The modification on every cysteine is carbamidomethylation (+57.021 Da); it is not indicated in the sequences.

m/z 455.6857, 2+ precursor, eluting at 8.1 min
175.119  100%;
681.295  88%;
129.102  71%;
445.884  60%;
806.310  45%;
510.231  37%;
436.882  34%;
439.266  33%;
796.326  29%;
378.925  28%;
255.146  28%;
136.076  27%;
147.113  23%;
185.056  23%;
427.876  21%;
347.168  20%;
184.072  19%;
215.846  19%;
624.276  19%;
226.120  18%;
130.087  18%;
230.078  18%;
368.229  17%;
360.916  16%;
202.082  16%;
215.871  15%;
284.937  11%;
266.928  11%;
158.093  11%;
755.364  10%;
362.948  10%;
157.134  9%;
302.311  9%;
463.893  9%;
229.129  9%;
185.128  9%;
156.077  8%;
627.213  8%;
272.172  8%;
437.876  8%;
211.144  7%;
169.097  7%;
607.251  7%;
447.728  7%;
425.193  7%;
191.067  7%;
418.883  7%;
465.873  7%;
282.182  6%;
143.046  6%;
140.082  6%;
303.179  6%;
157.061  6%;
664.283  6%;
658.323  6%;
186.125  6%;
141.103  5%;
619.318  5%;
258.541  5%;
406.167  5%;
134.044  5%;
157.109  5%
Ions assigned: 134.044 y1, 136.076 imm Y, 191.067 y2, 202.082 a2, 230.078 b2, 347.168 y3, 510.231 y4, 607.251 y5-NH3, 624.276 y5, 681.295 y6, 796.326 y7
Sequence: NDGNYRGD (99%)
Mods: none; Formula: C35H51N13O16; Calculated monoisotopic mass: 909.3577 Da; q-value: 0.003; Protein: Transgelin (Tagln, P37804); Specificity: one end was not made by the enzyme; Order not shown by the fragments: none

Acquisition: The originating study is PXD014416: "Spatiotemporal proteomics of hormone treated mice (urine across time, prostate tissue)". Material from Mus musculus was analysed. Recorded for this sample: material: prostate; treatment: untreated; time: 8 weeks. Cleavage enzyme: trypsin. Mass spectrometer: Q Exactive. Fragmentation method: HCD.